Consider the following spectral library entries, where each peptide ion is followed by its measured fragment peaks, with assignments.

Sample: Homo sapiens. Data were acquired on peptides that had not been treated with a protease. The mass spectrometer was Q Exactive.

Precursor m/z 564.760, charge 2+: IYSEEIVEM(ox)
1058.54,21 997.45,5 961.48,7
896.39,6 814.45,15 799.35,4
797.32,15 788.36,5 735.35,15(b6)
723.40,5 721.34,8 717.35,10(b6-H2O)
707.36,5(a6) 704.35,5 690.34,6
626.35,9 622.27,42(b5) 604.26,21(b5-H2O)
594.28,17(a5) 586.25,4 577.25,9
572.29,6(y5-CH4SO) 558.28,13 540.27,7
509.19,30(YSEE internal) 507.25,5(y4) 493.23,4(b4)
491.17,6 475.22,7(b4-H2O) 459.21,36(SEEI internal)
445.19,5 443.17,6 441.20,11
431.21,6 394.16,23(y3) 376.15,6(y3-H2O)
372.18,11(EEI internal) 364.19,5(b3) 362.14,6
358.14,9 354.16,4(EEI-H2O internal) 346.12,42(SEE internal)
342.20,6(EIV internal) 328.11,5 295.10,39(y2)
277.15,17(b2) 277.08,100(y2-H2O) 260.20,7
259.07,26 249.16,51(a2) 245.10,4
243.13,7(EI internal) 233.15,9 229.12,6(VE internal)
217.08,11(SE internal) 213.16,4(IV internal) 213.09,38
201.12,5(VE-CO internal) 195.08,9 166.05,100(y1)
149.03,7 136.08,35(imm Y) 132.10,4
129.10,11
Est. probability: 0.99